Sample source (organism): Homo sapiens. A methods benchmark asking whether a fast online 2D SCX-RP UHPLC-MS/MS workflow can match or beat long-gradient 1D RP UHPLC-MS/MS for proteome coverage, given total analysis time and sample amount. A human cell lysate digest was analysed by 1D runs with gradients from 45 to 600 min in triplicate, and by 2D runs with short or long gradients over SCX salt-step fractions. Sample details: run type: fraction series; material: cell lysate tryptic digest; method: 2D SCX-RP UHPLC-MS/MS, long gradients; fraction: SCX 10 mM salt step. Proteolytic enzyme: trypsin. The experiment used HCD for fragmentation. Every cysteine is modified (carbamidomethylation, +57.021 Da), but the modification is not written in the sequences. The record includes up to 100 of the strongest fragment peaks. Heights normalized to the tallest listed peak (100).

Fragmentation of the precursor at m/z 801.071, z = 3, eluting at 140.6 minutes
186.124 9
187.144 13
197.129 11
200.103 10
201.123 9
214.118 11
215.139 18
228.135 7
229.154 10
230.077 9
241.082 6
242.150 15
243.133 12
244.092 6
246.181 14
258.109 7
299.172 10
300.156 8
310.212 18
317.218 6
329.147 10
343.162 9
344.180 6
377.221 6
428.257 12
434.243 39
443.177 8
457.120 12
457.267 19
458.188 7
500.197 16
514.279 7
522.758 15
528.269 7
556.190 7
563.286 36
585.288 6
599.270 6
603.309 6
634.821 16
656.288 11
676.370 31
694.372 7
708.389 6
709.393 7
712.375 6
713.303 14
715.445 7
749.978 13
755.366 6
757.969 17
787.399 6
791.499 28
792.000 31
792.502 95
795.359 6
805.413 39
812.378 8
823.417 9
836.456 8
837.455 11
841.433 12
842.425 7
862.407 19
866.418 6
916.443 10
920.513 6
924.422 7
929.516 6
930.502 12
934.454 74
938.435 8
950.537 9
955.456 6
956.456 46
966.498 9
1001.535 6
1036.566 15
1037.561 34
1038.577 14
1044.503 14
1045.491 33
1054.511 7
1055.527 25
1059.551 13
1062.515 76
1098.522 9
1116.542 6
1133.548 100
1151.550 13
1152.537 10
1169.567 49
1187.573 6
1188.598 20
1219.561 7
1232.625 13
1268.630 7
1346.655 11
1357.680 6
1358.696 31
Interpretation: ITLEGPTEDVNVAQEQ[Deamidated]IEGMVK
Estimated probability: 99%
Other possibilities: none in contention
PTMs: deamidation on Q16
Molecular formula: C102H169N25O39S
Theoretical neutral mass: 2400.1730 Da
Matched intensity: 56%
Cleavages seen: 15 of 21
Residues the ladder does not order: I1-T2, L3-E4, G5-E8, V21-K22
Fragment annotation: {"186.124": "int. VN-CO", "187.144": "a2", "197.129": "b2-H2O", "200.103": "int. AQ", "214.118": "int. VN", "215.139": "b2", "229.154": "y2-NH3", "243.133": "int. LE", "246.181": "y2", "258.109": "int. QE", "299.172": "int. VAQ", "300.156": "int. LEG", "310.212": "b3-H2O", "329.147": "int. DVN", "344.180": "int. TLE", "377.221": "y3", "434.243": "y4", "443.177": "int. PTED", "457.267": "b4", "458.188": "int. EDVN", "522.758": "y9-H2O(2+)", "563.286": "y5", "656.288": "int. PTEDVN", "676.370": "y6", "694.372": "b7-H2O", "787.399": "y7-H2O", "805.413": "y7", "823.417": "b8-H2O", "841.433": "b8", "916.443": "y8-H2O", "934.454": "y8", "956.456": "b9", "1044.503": "y9-H2O", "1045.491": "y9-NH3", "1055.527": "b10", "1062.515": "y9", "1133.548": "y10", "1151.550": "b11-H2O", "1152.537": "b11-NH3", "1169.567": "b11", "1232.625": "y11", "1268.630": "b12", "1346.655": "y12"}